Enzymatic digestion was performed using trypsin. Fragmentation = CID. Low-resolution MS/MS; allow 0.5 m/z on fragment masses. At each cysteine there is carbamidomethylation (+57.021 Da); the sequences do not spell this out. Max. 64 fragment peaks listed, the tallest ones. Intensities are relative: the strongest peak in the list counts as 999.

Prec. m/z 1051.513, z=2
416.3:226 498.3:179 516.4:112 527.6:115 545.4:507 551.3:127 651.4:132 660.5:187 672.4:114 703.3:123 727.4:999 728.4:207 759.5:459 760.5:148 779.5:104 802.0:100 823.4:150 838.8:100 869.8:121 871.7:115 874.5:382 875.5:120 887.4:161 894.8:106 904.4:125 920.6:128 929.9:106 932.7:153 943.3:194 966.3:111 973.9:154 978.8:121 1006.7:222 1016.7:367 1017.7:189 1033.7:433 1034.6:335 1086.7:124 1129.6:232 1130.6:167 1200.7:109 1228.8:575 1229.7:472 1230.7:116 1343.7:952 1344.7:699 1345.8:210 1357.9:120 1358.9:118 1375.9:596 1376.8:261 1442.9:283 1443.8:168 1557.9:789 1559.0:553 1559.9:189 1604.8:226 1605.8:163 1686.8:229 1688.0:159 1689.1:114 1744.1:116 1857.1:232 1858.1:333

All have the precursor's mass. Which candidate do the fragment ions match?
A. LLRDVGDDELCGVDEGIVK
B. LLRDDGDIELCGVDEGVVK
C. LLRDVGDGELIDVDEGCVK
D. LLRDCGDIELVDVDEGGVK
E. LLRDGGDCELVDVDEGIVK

LLRDGGDCELVDVDEGIVK, option E. Matched fragment ions of the b and y series: 15 for A, 7 for B, 5 for C, 7 for D and 24 for E.

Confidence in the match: fairly confident, 90%
Ions assigned: y4+ at 416.3 | b4+ at 498.3 | y5+ at 545.4 | y6+ at 660.5 | b12++ at 672.4 | b7+ at 727.4 | b7+ iso1 at 728.4 | y7+ at 759.5 | y7+ iso1 at 760.5 | b14++ at 779.5 | y8+ at 874.5 | y8+ iso1 at 875.5 | b8+ at 887.4 | b9+ at 1016.7 | b9+ iso1 at 1017.7 | y10+ at 1086.7 | b10+ at 1129.6 | b10+ iso1 at 1130.6 | b11+ at 1228.8 | b11+ iso1 at 1229.7 | b12+ at 1343.7 | b12+ iso1 at 1344.7 | y12+ at 1375.9 | y12+ iso1 at 1376.8 | b13+ at 1442.9 | b13+ iso1 at 1443.8 | b14+ at 1557.9 | b14+ iso1 at 1559.0 | y15+ at 1604.8 | y15+ iso1 at 1605.8 | b15+ at 1686.8 | b15+ iso1 at 1688.0 | b17+ at 1857.1